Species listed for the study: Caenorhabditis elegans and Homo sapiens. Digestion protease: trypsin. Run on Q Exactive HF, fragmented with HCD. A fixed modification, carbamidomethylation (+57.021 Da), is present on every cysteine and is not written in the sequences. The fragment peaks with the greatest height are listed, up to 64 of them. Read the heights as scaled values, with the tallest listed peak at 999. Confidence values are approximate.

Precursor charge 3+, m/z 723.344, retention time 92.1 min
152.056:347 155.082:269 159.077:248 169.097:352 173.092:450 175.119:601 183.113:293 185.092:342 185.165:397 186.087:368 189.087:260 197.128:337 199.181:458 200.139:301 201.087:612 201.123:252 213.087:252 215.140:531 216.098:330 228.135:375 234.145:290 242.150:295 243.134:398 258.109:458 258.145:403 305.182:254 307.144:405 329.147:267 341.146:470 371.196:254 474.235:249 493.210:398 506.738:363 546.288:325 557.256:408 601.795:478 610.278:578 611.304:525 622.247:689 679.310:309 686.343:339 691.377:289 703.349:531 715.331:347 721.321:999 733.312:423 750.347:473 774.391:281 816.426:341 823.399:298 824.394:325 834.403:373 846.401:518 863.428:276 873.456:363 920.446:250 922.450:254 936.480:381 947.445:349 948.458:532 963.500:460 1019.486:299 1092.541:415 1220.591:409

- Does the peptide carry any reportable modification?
  No modification to report.

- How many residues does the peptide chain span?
  It contains 20 residues.

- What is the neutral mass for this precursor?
  It is 2167.010 Da, since (m/z − 1.00728) × 3 gives that value.

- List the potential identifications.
  TSASRDDLTTTANLVEDACK
Confidence in the match: high

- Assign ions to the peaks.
  189.087 = b2, 307.144 = y2, 329.147 = b4-H2O, 493.210 = y4, 601.795 = b12-H2O++, 611.304 = y11++, 622.247 = y5, 721.321 = y6, 733.312 = b7, 824.394 = y15-H2O++, 834.403 = y7, 846.401 = b8, 922.450 = b18-H2O++, 947.445 = b9, 948.458 = y8, 1019.486 = y9, 1220.591 = b12
Looks chimeric with: EALENASTNAEVLNVM[+15.9949]GTASK, 3+, precursor 722.35. Ions: 201.087 = b2, 234.145 = y2, 305.182 = y3, 557.256 = b5, 715.331 = b7, 823.399 = y8, 936.480 = y9